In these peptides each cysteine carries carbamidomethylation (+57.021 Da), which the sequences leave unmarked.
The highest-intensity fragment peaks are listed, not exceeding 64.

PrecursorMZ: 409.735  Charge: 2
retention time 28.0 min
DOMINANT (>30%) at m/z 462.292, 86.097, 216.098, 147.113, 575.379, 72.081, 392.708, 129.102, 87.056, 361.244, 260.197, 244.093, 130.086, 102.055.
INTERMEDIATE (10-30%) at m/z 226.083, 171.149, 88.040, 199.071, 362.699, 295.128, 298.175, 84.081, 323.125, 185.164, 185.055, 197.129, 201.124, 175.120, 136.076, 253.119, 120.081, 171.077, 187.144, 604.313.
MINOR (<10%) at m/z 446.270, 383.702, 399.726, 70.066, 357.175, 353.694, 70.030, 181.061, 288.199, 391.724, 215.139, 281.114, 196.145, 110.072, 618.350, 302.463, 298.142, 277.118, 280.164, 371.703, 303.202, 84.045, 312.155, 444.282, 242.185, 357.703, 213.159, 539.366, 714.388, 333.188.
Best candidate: NELTTLK
Match probability: 99%
PTMs: none
Elemental formula: C35H63N9O13
Intensity explained: 59%
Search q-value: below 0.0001
Protein match: Uncharacterized protein (100679541, A0A7M7GDR0)
Protein's organism: Nasonia vitripennis
Measured neutral mass: 817.455 Da
Fragment ions: 147.113 (y1); 260.197 (y2); 361.244 (y3); 462.292 (y4); 575.379 (y5); 244.093 (b2); 357.175 (b3); 129.102 (y1-H2O); 130.086 (y1-NH3); 242.185 (y2-H2O); 444.282 (y4-H2O); 226.083 (b2-H2O); 87.056 (a1); 216.098 (a2); 187.144 (int LT-CO); 197.129 (int LT-H2O); 215.139 (int LT); 84.045 (imm. E-H2O); 84.081 (imm. K-NH3); 86.097 (imm. L/I); 102.055 (imm. E)

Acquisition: Source species: Nasonia vitripennis. Digest: trypsin. Acquisition was done on Q Exactive HF.